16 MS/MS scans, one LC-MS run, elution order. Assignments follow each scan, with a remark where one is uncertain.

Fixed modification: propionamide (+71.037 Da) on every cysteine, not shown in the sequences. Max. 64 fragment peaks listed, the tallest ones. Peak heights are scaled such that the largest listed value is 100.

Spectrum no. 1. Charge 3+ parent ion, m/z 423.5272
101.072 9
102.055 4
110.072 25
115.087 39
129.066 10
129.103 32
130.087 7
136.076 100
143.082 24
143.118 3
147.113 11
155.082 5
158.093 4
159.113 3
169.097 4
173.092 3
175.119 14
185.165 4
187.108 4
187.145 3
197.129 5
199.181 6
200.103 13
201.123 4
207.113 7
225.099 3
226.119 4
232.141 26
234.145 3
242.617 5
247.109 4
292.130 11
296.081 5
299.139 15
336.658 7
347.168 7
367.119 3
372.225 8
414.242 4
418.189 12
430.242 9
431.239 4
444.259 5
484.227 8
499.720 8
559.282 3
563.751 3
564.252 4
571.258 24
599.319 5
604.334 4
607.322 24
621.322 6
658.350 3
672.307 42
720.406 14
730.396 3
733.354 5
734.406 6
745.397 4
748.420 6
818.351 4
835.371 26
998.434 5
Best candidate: AAGAYYTSHDGR [near certain, 99%]
Residues the ladder does not order: none
What each peak is:
101.072 → int AG-CO
110.072 → immonium H
115.087 → a2
129.066 → int AG
136.076 → immonium Y
143.082 → b2
158.093 → y1-NH3
175.119 → y1
200.103 → b3
225.099 → int SH
232.141 → y2
242.617 → y4++
292.130 → int GAY
336.658 → y6++
347.168 → y3
418.189 → y7++
484.227 → y4
499.720 → y8++
563.751 → y10++
564.252 → y10++ 13C
571.258 → y5
672.307 → y6
818.351 → y7-NH3
835.371 → y7
998.434 → y8

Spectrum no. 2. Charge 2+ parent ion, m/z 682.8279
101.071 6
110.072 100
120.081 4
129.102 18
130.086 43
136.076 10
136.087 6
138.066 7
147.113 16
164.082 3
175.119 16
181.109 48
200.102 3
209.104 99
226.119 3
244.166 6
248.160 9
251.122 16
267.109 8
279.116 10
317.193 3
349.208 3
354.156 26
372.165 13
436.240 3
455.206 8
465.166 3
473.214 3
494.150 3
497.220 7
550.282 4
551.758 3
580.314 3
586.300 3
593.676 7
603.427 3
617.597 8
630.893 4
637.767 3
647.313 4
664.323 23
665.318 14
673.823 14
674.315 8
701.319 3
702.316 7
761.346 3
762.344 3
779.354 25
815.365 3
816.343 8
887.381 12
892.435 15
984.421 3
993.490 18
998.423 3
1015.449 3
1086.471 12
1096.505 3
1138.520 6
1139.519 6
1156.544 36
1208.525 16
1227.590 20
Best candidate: HAYTLN(deam)NNSTTK [very likely, 95%]
Residues the ladder does not order: none
What each peak is:
110.072 → immonium H
129.102 → y1-H2O
130.086 → y1-NH3
136.076 → immonium Y
147.113 → y1
181.109 → a2
209.104 → b2
248.160 → y2
349.208 → y3
354.156 → b3-H2O
372.165 → b3
436.240 → y4
455.206 → b4-H2O
473.214 → b4
550.282 → y5
586.300 → b5
664.323 → y6
673.823 → precursor-H2O++
674.315 → precursor-NH3++
701.319 → b6
761.346 → y7-H2O
779.354 → y7
815.365 → b7
892.435 → y8
993.490 → y9
998.423 → b9-H2O
1139.519 → y10-NH3
1156.544 → y10
1227.590 → y11

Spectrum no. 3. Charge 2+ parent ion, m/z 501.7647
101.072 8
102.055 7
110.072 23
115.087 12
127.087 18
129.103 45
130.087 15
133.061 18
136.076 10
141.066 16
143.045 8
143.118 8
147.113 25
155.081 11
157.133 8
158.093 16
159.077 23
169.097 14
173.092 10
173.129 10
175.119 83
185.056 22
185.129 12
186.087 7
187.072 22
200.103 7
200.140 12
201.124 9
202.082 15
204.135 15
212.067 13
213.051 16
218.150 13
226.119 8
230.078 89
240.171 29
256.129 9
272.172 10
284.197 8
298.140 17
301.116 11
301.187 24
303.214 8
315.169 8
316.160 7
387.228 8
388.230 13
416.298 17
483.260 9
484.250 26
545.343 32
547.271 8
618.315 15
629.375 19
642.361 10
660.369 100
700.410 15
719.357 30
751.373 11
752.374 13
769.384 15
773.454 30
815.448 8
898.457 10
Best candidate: ADNAQINVR via the M+2 peak [near certain, 98%]
Residues the ladder does not order: A1-D2, Q5-I6, N7-V8
What each peak is:
101.072 → immonium Q
158.093 → y1-NH3
159.077 → a2
175.119 → y1
187.072 → b2
301.116 → b3
388.230 → y3
629.375 → y5
700.410 → y6

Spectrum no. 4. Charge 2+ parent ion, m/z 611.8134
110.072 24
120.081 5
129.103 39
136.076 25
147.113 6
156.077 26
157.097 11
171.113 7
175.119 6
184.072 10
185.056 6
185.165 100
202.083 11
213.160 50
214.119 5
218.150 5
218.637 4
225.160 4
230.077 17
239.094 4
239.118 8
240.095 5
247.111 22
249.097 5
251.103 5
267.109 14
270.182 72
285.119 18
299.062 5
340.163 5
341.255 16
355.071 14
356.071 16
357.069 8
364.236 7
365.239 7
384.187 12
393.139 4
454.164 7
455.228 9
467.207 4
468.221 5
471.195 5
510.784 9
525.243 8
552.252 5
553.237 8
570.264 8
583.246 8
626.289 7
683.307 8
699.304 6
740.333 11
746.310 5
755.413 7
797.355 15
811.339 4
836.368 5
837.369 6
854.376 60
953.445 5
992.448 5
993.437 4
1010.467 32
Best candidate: VIGVGGGGGNAVEH [near certain, 99%]
Residues the ladder does not order: V1-I2, G9-N10
What each peak is:
110.072 → immonium H
129.103 → int GV-CO
156.077 → y1
157.097 → int GV
171.113 → int IG
185.165 → a2
213.160 → b2
214.119 → int GVG
267.109 → y2-H2O
270.182 → b3
285.119 → y2
384.187 → y3
455.228 → y4
468.221 → y11-H2O++
626.289 → y6
683.307 → y7
740.333 → y8
797.355 → y9
836.368 → y10-H2O
854.376 → y10
953.445 → y11
992.448 → y12-H2O
993.437 → y12-NH3
1010.467 → y12

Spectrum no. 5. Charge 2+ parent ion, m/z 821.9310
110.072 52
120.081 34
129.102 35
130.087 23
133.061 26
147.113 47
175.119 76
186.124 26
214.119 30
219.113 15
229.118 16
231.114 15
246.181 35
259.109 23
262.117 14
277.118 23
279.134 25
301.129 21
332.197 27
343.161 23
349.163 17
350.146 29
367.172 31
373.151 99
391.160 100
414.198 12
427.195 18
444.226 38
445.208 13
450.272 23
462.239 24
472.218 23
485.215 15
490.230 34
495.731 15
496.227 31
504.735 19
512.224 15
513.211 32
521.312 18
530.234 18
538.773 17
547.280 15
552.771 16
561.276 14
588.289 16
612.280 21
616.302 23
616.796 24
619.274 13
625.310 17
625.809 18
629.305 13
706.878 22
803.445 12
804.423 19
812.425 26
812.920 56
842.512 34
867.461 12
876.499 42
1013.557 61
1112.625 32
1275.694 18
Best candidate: QTHYVHGANIAGFVK via the M+1 peak [near certain, 99%]
Residues the ladder does not order: Q1-T2, G7-N9
What each peak is:
110.072 → immonium H
120.081 → immonium F
129.102 → y1-H2O
130.087 → y1-NH3
147.113 → y1
246.181 → y2
301.129 → int HY
349.163 → b3-H2O
350.146 → b3-NH3
367.172 → b3
450.272 → y4
495.731 → b9-H2O++
496.227 → b9-NH3++
504.735 → b9++
512.224 → b4-H2O
513.211 → b4-NH3
521.312 → y5
530.234 → b4
552.771 → b10-NH3++
561.276 → b10++
588.289 → b11-NH3++
612.280 → b5-NH3
616.302 → b12-H2O++
616.796 → b12-NH3++
625.310 → b12++
625.809 → b12++ 13C
629.305 → b5
706.878 → y13++
812.425 → precursor-H2O++
812.920 → precursor-NH3++
876.499 → y9
1013.557 → y10
1112.625 → y11
1275.694 → y12

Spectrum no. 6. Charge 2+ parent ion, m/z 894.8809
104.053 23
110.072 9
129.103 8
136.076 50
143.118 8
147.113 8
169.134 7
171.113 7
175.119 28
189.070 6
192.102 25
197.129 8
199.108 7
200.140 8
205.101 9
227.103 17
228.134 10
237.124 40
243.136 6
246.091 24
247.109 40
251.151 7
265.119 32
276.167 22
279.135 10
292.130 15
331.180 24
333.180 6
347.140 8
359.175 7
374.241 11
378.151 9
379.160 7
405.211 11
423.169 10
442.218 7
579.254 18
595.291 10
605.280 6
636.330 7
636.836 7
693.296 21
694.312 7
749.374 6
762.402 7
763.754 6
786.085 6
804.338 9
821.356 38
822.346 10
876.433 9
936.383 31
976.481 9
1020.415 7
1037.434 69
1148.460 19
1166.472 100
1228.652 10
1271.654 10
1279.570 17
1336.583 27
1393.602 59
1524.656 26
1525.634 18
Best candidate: YTMGGIETDQNCETR [near certain, 99%]
Residues the ladder does not order: Y1-T2
What each peak is:
104.053 → immonium M
136.076 → immonium Y
143.118 → int GI-CO
171.113 → int GI
175.119 → y1
189.070 → int MG
228.134 → int GGI
237.124 → a2
243.136 → int IE
246.091 → int MGG
247.109 → b2-H2O
265.119 → b2
276.167 → y2
347.140 → int TMGG
359.175 → int MGGI
378.151 → b3-H2O
405.211 → y3
579.254 → y4
605.280 → b6-H2O
693.296 → y5
804.338 → y6-NH3
821.356 → y6
936.383 → y7
1020.415 → y8-NH3
1037.434 → y8
1148.460 → y9-H2O
1166.472 → y9
1279.570 → y10
1336.583 → y11
1393.602 → y12
1524.656 → y13

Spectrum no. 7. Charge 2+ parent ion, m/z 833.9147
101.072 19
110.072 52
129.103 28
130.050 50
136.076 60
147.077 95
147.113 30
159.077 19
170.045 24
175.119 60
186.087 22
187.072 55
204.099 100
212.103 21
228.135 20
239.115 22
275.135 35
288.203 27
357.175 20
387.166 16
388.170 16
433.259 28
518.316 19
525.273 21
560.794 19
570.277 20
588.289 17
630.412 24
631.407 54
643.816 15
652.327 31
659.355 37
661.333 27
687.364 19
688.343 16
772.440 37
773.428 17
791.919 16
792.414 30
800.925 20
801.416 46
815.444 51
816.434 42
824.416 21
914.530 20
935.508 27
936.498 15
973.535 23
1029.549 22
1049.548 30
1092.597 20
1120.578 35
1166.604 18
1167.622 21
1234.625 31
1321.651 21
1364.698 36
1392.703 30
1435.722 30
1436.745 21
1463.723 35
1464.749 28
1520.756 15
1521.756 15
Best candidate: IYRPEIYNANSAAGQ [near certain, 99%]
Residues the ladder does not order: I1-R3, P4-E5
What each peak is:
101.072 → immonium Q
130.050 → y1-NH3
136.076 → immonium Y
147.077 → y1
159.077 → int SA
186.087 → y2-H2O
187.072 → y2-NH3
204.099 → y2
275.135 → y3
387.166 → int NANS
433.259 → b3
525.273 → b8++
560.794 → b9++
652.327 → b11-H2O++
659.355 → b5
661.333 → b11++
688.343 → b12-NH3++
772.440 → b6
935.508 → b7
1049.548 → b8
1120.578 → b9
1234.625 → b10
1321.651 → b11
1364.698 → a12
1392.703 → b12
1463.723 → b13
1520.756 → b14
1521.756 → b14 13C

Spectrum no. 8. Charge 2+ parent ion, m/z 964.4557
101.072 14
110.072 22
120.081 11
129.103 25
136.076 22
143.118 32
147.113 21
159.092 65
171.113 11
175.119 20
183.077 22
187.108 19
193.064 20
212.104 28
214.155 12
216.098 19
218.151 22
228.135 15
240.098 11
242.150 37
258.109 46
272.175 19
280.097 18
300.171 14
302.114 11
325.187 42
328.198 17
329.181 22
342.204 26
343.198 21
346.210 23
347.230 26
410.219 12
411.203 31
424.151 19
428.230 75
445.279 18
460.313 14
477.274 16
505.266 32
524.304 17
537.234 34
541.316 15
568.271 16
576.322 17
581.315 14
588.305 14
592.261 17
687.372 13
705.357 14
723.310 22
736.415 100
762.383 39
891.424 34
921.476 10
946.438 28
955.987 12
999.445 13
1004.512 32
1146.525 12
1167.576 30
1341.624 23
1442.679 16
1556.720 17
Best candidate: EAGINTCYLEGEMVQAK via the M+1 peak [near certain, 99%]
Residues the ladder does not order: E1-G3
What each peak is:
101.072 → immonium Q
129.103 → y1-H2O
136.076 → immonium Y
147.113 → y1
183.077 → b2-H2O
218.151 → y2
240.098 → b3-H2O
242.150 → int AGI
258.109 → b3
328.198 → y3-H2O
329.181 → y3-NH3
346.210 → y3
445.279 → y4
568.271 → b6-H2O
576.322 → y5
705.357 → y6
762.383 → y7
891.424 → y8
1004.512 → y9
1167.576 → y10
1341.624 → y11
1442.679 → y12
1556.720 → y13

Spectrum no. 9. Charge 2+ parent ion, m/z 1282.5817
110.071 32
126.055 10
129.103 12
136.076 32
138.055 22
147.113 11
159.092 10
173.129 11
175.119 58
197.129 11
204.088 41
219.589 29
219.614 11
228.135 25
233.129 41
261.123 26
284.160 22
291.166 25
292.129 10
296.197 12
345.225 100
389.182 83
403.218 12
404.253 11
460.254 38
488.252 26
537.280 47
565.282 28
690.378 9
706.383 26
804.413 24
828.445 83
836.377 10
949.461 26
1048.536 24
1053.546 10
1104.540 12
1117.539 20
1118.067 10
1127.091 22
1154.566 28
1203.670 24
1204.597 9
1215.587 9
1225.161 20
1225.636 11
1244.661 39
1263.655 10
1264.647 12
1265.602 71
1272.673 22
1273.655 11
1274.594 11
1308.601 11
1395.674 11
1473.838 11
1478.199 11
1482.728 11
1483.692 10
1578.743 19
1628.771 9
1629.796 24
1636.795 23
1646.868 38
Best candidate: GELNYADGNFSYQNWNSAQLSGK via the M+1 peak [likely, 70%]
What each peak is:
129.103 → y1-H2O
136.076 → immonium Y
147.113 → y1
159.092 → immonium W
291.166 → y3
404.253 → y4
690.378 → y7
804.413 → y8
1104.540 → y10
1215.587 → y11-NH3
1395.674 → y12
1629.796 → y14

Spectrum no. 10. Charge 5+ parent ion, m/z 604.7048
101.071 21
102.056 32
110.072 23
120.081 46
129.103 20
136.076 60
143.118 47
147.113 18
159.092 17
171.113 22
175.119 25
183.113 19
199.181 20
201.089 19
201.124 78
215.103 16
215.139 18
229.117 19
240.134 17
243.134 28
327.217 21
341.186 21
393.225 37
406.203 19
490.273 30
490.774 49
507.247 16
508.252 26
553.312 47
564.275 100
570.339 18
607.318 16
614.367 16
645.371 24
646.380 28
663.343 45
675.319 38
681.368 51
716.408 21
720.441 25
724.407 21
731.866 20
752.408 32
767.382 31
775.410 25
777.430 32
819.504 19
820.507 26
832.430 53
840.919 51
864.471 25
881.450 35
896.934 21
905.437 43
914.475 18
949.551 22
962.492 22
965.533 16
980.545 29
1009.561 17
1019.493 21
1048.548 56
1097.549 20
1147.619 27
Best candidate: AVRPEQAEVDIEFAIHDHQGPAVDFAR via the M+2 peak [near certain, 99%]
Residues the ladder does not order: A1-V2, P4-E5, D10-I11, H16-D17, H18-Q19, P21-A22, F25-A26
What each peak is:
101.071 → immonium Q
102.056 → immonium E
110.072 → immonium H
120.081 → immonium F
143.118 → a2
171.113 → b2
175.119 → y1
201.089 → int AE
201.124 → int EV-CO
215.103 → int VD
215.139 → int IE-CO
229.117 → int EV
243.134 → int IE
327.217 → b3
341.186 → b6++
393.225 → y3
508.252 → y4
553.312 → b5
607.318 → y5
675.319 → y12++
681.368 → b6
724.407 → a7
731.866 → y13++
752.408 → b7
767.382 → y14++
775.410 → y7
832.430 → y8
840.919 → y15++
881.450 → b8
896.934 → y16-NH3++
905.437 → y16++
1019.493 → y18++
1097.549 → y10

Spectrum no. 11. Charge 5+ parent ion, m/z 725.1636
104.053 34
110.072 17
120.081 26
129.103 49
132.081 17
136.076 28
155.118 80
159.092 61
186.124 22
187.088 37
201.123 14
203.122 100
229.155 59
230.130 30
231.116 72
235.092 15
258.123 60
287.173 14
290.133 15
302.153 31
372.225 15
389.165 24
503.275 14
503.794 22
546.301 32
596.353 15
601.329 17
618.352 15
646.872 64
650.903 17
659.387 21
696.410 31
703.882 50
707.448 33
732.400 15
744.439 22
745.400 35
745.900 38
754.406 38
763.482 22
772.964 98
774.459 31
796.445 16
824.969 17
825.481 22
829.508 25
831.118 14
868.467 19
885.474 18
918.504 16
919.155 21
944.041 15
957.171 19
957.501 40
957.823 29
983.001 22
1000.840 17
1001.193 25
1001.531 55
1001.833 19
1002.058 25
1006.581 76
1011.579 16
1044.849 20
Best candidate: VMAWMMDTYSMNHGTTITGVVTGKPIHLGGSLGR via the M+3 peak [very likely, 85%]
Residues the ladder does not order: V1-M2, W4-M5, M6-T18, G19-V20, G23-K24, P25-I26, G29-R34
What each peak is:
104.053 → immonium M
110.072 → immonium H
136.076 → immonium Y
159.092 → immonium W
203.122 → a2
231.116 → b2
287.173 → int TGK
302.153 → b3
389.165 → int MAW
503.794 → y10++
546.301 → y6
596.353 → y12++
646.872 → y13++
659.387 → y7
696.410 → y14++
774.459 → y16++
796.445 → y8
1000.840 → y29+++
1006.581 → y10

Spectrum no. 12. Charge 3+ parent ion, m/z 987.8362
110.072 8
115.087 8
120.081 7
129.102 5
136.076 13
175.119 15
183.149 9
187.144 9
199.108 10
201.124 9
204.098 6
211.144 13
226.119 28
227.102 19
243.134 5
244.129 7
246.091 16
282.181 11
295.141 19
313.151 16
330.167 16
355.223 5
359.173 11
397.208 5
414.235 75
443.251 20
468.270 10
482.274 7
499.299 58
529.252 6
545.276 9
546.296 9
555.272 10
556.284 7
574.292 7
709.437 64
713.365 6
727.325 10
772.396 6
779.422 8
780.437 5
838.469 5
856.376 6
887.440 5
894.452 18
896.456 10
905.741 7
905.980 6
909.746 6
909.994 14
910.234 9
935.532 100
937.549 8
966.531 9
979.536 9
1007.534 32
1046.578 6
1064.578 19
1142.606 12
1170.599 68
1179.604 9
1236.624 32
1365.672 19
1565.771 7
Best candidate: MNIVLAHDLYPQSLEGDEPEPLPQVR via the M+1 peak [near certain, 98%]
Residues the ladder does not order: M1-N2, V4-H7, P11-Q12, S13-L14, P19-E20, P21-L22, P23-V25
What each peak is:
110.072 → immonium H
136.076 → immonium Y
175.119 → y1
183.149 → int PL-CO
199.108 → int EP-CO
201.124 → int SL
211.144 → int PL
226.119 → int PQ
227.102 → int EP
243.134 → int LE
246.091 → b2
295.141 → int PQS-H2O
313.151 → int PQS
330.167 → int SLE
355.223 → y6++
359.173 → b3
468.270 → y8++
482.274 → y4-NH3
499.299 → y4
709.437 → y6
779.422 → b7
887.440 → y16-NH3++
894.452 → b8
935.532 → y8
979.536 → a9
1007.534 → b9
1064.578 → y9
1142.606 → a10
1170.599 → b10
1179.604 → y10
1236.624 → y11
1365.672 → y12
1565.771 → y14

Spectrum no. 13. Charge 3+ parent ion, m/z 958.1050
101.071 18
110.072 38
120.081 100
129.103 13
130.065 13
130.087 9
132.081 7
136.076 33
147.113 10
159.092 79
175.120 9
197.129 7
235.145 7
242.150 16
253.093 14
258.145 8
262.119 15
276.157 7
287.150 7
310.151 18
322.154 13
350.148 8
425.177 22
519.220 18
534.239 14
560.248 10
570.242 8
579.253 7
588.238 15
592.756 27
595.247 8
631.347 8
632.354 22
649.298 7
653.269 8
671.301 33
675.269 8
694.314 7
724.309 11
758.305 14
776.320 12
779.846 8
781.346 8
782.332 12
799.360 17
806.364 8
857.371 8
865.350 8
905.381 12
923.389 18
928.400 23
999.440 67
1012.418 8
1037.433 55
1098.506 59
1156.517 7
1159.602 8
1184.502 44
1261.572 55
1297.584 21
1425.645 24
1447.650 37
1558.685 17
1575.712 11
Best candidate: TAHDYSTFNFLQWYVAEQHEEEK [near certain, 99%]
Residues the ladder does not order: T1-H3
What each peak is:
101.071 → immonium Q
110.072 → immonium H
120.081 → immonium F
129.103 → y1-H2O
130.087 → y1-NH3
136.076 → immonium Y
147.113 → y1
159.092 → immonium W
242.150 → int LQ
253.093 → int HD
258.145 → y2-H2O
262.119 → int FN
276.157 → y2
310.151 → b3
322.154 → int WY-CO
350.148 → int WY
425.177 → b4
519.220 → b9++
534.239 → y4
560.248 → a5
588.238 → b5
592.756 → b10++
649.298 → b11++
671.301 → y5
675.269 → b6
758.305 → b7-H2O
776.320 → b7
779.846 → y12-NH3++
781.346 → y6-H2O
782.332 → y6-NH3
799.360 → y6
806.364 → b13++
905.381 → b8-H2O
923.389 → b8
928.400 → y7
999.440 → y8
1037.433 → b9
1098.506 → y9
1184.502 → b10
1261.572 → y10
1297.584 → b11
1425.645 → b12
1447.650 → y11
1558.685 → y12-NH3
1575.712 → y12

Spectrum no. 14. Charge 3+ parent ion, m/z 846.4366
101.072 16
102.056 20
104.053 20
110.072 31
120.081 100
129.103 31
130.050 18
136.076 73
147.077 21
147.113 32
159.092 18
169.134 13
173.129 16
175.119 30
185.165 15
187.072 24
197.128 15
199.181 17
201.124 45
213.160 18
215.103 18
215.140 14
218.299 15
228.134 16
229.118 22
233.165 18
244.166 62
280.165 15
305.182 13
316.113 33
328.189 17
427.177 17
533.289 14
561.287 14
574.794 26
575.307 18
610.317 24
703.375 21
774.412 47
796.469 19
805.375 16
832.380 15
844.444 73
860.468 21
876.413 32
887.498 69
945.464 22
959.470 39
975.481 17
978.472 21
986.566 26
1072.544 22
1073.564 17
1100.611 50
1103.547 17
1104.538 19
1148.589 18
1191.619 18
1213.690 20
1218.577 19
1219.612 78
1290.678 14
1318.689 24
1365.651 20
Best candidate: MYTRPELSLGAVFIDPDVDITGK [toss-up, 60%]; else MYTRPELSIGAVFIDPDVDITGK [long shot, 30%]
Leucine and isoleucine cannot be told apart here.
What each peak is (top candidate):
102.056 → immonium E
104.053 → immonium M
120.081 → immonium F
129.103 → y1-H2O
136.076 → immonium Y
147.113 → y1
201.124 → y4-NH3++
228.134 → int GAV
305.182 → y3
328.189 → int VDI
533.289 → y5
574.794 → b10++
610.317 → b11++
844.444 → y8
959.470 → y9
978.472 → b8
1072.544 → y10
1148.589 → b10
1191.619 → a11
1219.612 → b11
1318.689 → b12

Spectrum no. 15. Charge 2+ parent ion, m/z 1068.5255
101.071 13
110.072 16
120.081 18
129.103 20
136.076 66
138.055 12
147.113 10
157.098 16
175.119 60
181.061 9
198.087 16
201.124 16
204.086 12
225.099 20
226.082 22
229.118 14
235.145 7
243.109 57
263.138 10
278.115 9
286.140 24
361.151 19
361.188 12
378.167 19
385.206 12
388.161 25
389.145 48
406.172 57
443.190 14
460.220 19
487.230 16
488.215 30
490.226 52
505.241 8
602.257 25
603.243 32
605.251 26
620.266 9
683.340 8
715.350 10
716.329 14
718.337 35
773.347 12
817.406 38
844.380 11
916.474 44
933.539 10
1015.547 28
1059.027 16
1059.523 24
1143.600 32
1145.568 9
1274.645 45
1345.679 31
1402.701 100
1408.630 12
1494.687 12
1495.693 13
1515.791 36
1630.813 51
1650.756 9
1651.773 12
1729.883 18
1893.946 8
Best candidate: QNYVDLGAMQVVVLDEADR via the M+1 peak [near certain, 99%]
Residues the ladder does not order: Q1-N2, E16-D18
What each peak is:
101.071 → a1
136.076 → immonium Y
175.119 → y1
201.124 → int DL-CO
225.099 → b2-H2O
226.082 → b2-NH3
229.118 → int DL
235.145 → int YV-CO
243.109 → b2
263.138 → int YV
278.115 → int NY
286.140 → int DLG
378.167 → int YVD
385.206 → int VDLG
388.161 → b3-H2O
389.145 → b3-NH3
406.172 → b3
487.230 → b4-H2O
488.215 → b4-NH3
490.226 → y4
505.241 → b4
602.257 → b5-H2O
603.243 → b5-NH3
605.251 → y5
620.266 → b5
716.329 → b6-NH3
718.337 → y6
773.347 → b7-NH3
817.406 → y7
844.380 → b8-NH3
916.474 → y8
1015.547 → y9
1059.027 → precursor-H2O++
1059.523 → precursor-NH3++
1143.600 → y10
1274.645 → y11
1345.679 → y12
1402.701 → y13
1515.791 → y14
1630.813 → y15
1729.883 → y16

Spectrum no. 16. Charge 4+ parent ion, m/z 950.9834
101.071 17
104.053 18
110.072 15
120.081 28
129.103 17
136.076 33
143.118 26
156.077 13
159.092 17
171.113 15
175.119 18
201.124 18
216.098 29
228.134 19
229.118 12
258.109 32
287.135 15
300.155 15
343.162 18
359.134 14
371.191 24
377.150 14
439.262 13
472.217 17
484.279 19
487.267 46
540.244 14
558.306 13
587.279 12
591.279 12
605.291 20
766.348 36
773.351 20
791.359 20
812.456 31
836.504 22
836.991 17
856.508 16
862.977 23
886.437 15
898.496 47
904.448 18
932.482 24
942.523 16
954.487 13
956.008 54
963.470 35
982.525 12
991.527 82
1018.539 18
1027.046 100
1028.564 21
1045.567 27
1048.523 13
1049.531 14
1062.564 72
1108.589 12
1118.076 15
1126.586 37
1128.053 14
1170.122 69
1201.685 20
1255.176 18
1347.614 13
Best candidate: SGMTLTEALGNSQGISQAAADATGVFVIRPLHGTQGDK via the M+2 peak [toss-up, 60%]; else SGMTLTEALGN(deam)SQGISQAAADATGVFVIRPLHGTQGDK via the M+1 peak [long shot, 20%]; else SGMTLTEALGNSQ(deam)GISQAAADATGVFVIRPLHGTQGDK via the M+1 peak [long shot, 5%]
Either deamidation, or the instrument picked a heavier isotope.
What each peak is (top candidate):
101.071 → immonium Q
104.053 → immonium M
110.072 → immonium H
120.081 → immonium F
129.103 → y1-H2O
143.118 → int LG-CO
171.113 → int LG
201.124 → int IS
216.098 → int SQ
258.109 → int AAD
287.135 → int SQA
359.134 → b4-H2O
371.191 → int EALG
377.150 → b4
472.217 → b5-H2O
587.279 → y6-H2O
591.279 → b6
605.291 → y6
773.351 → b8-H2O
791.359 → b8
812.456 → y15++
862.977 → y16++
886.437 → b9-H2O
898.496 → y17++
904.448 → b9
956.008 → y18++
982.525 → y19-H2O++
991.527 → y19++
1018.539 → y20-NH3++
1027.046 → y20++
1062.564 → y21++
1108.589 → y10
1118.076 → y22-NH3++
1126.586 → y22++
1170.122 → y23++
1255.176 → y25++
1347.614 → b14

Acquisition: enzyme=trypsin. Spectrometer: Q Exactive.